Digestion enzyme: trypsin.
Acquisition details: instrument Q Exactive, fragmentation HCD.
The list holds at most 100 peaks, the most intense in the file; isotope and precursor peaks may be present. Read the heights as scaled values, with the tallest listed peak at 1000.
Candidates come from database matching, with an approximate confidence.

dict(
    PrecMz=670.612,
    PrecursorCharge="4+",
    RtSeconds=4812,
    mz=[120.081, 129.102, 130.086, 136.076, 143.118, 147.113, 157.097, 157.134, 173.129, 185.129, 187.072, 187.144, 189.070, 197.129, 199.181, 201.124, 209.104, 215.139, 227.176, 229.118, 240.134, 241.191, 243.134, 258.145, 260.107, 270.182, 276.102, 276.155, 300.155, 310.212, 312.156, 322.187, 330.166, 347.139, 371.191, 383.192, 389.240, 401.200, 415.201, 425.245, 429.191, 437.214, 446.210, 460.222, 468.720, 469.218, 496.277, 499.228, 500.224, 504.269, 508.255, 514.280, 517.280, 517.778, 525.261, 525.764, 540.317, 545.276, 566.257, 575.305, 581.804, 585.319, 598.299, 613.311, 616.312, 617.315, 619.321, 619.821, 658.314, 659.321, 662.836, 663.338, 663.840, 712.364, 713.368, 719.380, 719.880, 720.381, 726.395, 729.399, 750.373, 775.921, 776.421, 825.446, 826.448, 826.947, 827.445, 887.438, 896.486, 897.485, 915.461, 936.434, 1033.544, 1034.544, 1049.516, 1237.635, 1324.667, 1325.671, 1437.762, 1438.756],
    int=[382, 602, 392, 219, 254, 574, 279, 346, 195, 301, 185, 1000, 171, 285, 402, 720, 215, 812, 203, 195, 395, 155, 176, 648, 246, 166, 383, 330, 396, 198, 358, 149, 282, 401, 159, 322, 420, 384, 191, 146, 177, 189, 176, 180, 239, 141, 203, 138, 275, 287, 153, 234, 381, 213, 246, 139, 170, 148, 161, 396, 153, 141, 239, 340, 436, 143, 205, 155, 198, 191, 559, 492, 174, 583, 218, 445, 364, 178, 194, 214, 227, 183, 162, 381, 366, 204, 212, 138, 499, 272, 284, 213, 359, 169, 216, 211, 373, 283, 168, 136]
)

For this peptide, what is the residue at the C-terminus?
Lysine (K)

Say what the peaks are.
147.11 [y1+ +K], 276.16 [y2+ +E], 389.24 [y3+ +L], 504.27 [y4+ +D], 575.31 [y5+ +A], 712.36 [y6+ +H], 825.45 [y7+ +L], 896.49 [y8+ +A], 1033.54 [y9+ +H], 517.28 [y9++], 1237.64 [y11+ +GF], 619.32 [y11++], 1324.67 [y12+ +S], 662.84 [y12++], 1437.76 [y13+ +L], 719.38 [y13++], 775.92 [y14++ +L], 157.10 [b2+ +VG], 270.18 [b3+ +L], 545.28 [b6+ +SGM], 616.31 [b7+ +A], 729.40 [b8+ +I], 915.46 [b10+ +AD], 130.09 [y1-NH3+], 258.15 [y2-H2O+], 581.80 [y10-H2O++], 598.30 [b7-H2O+], 129.10 [a2+], 157.13 [internal-AI-CO], 173.13 [internal-LS-CO], 185.13 [internal-AI], 187.07 [internal-AD], 187.14 [internal-IT-CO], 189.07 [internal-GM], 197.13 [internal-IT-H2O], 199.18 [internal-LL-CO], 201.12 [internal-LS], 209.10 [internal-HA], 215.14 [internal-IT], 227.18 [internal-LL], 229.12 [internal-DI], 243.13 [internal-LE], 260.11 [internal-GMA], 276.10 [internal-SGM], 300.16 [internal-IAD], 312.16 [internal-DIT-H2O], 322.19 [internal-HAL], 330.17 [internal-DIT], 347.14 [internal-SGMA], 371.19 [internal-AIAD], 429.19 [internal-SGFH], 437.21 [internal-LHAD], 120.08 [F immonium], 517.78 [y9++ isotope], 617.32 [b7+ isotope], 619.82 [y11++ isotope], 663.34 [y12++ isotope], 663.84 [y12++ 2nd isotope], 713.37 [y6+ isotope], 719.88 [y13++ isotope], 720.38 [y13++ 2nd isotope], 776.42 [y14++ isotope], 826.45 [y7+ isotope], 827.45 [y7+ 2nd isotope], 897.49 [y8+ isotope], 1034.54 [y9+ isotope], 1325.67 [y12+ isotope], 1438.76 [y13+ isotope]

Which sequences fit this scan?
#1 VGLSGMAIADITLLSGFHALHADLEK [firm, 99%]

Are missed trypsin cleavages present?
None were missed.

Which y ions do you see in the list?
y1, y2, y3, y4, y5, y6, y7, y8, y9, y11, y12, y13 and y14.

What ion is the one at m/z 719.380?
That peak, m/z 719.380, is y13++: the last 13 residues (LSGFHALHADLEK), charge 2+.